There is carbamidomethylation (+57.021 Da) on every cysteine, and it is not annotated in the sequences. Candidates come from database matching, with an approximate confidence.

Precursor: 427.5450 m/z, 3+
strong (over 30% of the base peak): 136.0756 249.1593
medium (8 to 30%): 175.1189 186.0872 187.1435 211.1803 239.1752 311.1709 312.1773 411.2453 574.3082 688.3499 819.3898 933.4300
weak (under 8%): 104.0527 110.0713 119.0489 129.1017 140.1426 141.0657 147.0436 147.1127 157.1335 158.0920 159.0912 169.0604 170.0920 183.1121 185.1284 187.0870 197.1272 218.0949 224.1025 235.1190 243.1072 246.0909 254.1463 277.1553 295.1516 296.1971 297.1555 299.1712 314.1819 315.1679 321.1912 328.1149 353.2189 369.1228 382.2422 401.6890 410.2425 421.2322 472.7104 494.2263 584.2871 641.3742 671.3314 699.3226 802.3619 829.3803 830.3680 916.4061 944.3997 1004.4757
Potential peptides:
1. YLANMNYVHR, probability 99%
Calculated mass: 1279.6132 Da | Error: -0.0 ppm | Intensity explained: 70% | Backbone bonds with an ion: 8 of 9 | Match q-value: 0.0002 | Measured neutral mass: 1279.613 Da | Residues the ladder does not order: Y1-L2
Peak annotations:
136.0756  imm Y
249.1593  a2
688.3499  y5
574.3082  y4
312.1773  y2
175.1189  y1
819.3898  y6
411.2453  y3
186.0872  internal-AN
933.4300  y7
295.1516  y2-NH3
110.0713  imm H
246.0909  internal-NM
104.0527  imm M
157.1335  internal-LA-CO
277.1553  b2
916.4061  y7-NH3
671.3314  y5-NH3
185.1284  internal-LA
1004.4757  y8
158.0920  y1-NH3
299.1712  internal-LAN
218.0949  internal-NM-CO
802.3619  y6-NH3
401.6890  y6-NH3(2+)
494.2263  y8-NH3(2+)

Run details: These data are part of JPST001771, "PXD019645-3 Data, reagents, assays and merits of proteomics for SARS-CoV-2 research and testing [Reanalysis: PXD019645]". Cleaved with trypsin. Run on Orbitrap Fusion Lumos.